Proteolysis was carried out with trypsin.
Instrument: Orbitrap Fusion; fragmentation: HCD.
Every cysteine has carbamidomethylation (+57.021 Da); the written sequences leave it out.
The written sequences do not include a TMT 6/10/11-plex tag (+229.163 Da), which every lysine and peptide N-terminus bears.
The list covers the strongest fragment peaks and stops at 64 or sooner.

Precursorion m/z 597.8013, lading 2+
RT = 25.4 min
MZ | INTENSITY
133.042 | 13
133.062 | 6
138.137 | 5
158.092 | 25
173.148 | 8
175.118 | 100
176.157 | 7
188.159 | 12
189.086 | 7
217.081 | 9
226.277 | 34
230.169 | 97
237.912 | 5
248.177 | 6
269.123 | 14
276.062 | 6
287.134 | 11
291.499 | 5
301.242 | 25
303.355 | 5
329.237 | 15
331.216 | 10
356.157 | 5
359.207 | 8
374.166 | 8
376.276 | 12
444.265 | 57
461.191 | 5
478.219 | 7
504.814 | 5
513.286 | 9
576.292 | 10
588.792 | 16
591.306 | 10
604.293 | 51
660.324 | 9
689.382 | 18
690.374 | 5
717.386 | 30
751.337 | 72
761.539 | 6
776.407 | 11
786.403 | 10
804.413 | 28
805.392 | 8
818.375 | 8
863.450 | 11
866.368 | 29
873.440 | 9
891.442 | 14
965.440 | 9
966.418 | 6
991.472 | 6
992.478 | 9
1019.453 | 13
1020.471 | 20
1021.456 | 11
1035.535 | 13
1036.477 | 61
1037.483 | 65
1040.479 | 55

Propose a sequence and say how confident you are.
1. VDCLSSER: 0.99

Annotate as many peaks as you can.
immonium C(cam) 133.042; y1-NH3+ 158.092; y1+ 175.118; int. SE-CO 189.086; int. SE 217.081; cleaved tag 230.169; int. DC 276.062; y2-NH3+ 287.134; a1+ 301.242; b1+ 329.237; y3-NH3+ 374.166; b2+ 444.265; y4-NH3+ 461.191; y4+ 478.219; a3+ 576.292; p-H2O++ 588.792; y5+ 591.306; b3+ 604.293; a4+ 689.382; b4+ 717.386; y6+ 751.337; b5-H2O+ 786.403; b5+ 804.413; a6+ 863.450; y7+ 866.368; b6-H2O+ 873.440; b6+ 891.442; b7+ 1020.471

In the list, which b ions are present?
b1, b2, b3, b4, b5, b6 and b7.

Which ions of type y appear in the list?
y1, y4, y5, y6 and y7.

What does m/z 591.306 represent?
The annotation at m/z 591.306 is y5+, which stands for the last 5 residues (LSSER), charge 1+.